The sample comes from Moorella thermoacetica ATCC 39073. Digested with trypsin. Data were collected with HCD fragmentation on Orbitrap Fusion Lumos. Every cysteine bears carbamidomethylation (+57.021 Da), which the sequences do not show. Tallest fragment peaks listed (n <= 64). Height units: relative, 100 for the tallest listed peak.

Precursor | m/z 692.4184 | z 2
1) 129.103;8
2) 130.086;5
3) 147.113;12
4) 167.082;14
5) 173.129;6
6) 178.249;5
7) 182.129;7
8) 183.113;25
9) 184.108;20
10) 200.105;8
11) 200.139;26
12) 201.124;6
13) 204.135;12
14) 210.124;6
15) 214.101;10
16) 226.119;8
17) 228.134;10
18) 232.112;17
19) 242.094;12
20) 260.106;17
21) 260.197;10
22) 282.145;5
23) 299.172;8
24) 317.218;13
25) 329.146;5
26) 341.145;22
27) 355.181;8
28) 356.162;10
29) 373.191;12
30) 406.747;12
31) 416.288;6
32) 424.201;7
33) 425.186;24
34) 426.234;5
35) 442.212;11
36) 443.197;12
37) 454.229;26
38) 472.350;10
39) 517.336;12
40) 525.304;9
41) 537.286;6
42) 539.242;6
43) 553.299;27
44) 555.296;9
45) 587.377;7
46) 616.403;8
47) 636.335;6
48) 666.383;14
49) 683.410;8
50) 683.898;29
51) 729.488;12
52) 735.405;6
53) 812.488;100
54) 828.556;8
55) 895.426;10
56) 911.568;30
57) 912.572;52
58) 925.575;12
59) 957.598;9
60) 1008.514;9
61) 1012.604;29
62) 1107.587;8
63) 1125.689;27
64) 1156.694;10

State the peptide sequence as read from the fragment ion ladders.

The precursor ion (m/z 692.4184, charge 2+) has a neutral mass of 1382.822 Da.

For the y series, read from the C-terminus and start from water plus a proton (19.018):
y1 147.113: +128.095 = K
y2 204.135: +57.022 = G
y3 317.218: +113.083 = L/I
y4 416.288: +99.070 = V
y5 517.336: +101.048 = T
y6 616.403: +99.067 = V
y7 729.488: +113.085 = L/I
y8 828.556: +99.068 = V
y9 957.598: +129.042 = E
y11 1156.694: +199.096 = a gap, perhaps A + Q
Last y -> MH+ (whole peptide): 227.14 = a gap, perhaps A + R, or L/I + N, or Q + V

Start at 1.007 (a proton) and follow the b series from the N-terminus:
b2 228.134: +227.127 = a gap, perhaps A + R, or L/I + N, or Q + V
b3 299.172: +71.038 = A

From b 299.172, y 957.598 and the neutral mass: 128.07 = Q

Putting the steps together: (227.127 Da)AQEVLVTVLGK. This is not a full sequence. L is written for L/I.

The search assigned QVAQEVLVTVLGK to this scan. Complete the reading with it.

227.127 Da is QV, whose residues add up to 227.127.
Calculated mass 1382.813 Da; observed 1382.822 Da.

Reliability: very likely
Matched peaks:
ion	m/z
y1-H2O	129.103
y1-NH3	130.086
y1	147.113
a2	200.139
y2	204.135
b2-H2O	210.124
b2	228.134
b3-NH3	282.145
b3	299.172
y3	317.218
internal AQE	329.146
y4	416.288
y5	517.336
b5-NH3	539.242
y6	616.403
precursor-H2O++	683.410
precursor-NH3++	683.898
y7	729.488
y8	828.556
y9	957.598
y11	1156.694
Likely also present: QMLSLPQDLVIK, charge 2, m/z 692.89; its peaks: b2 260.106, y2 260.197, b3 373.191, y4 472.350, y5 587.377, y7 812.488, y8 925.575, y9 1012.604, y10 1125.689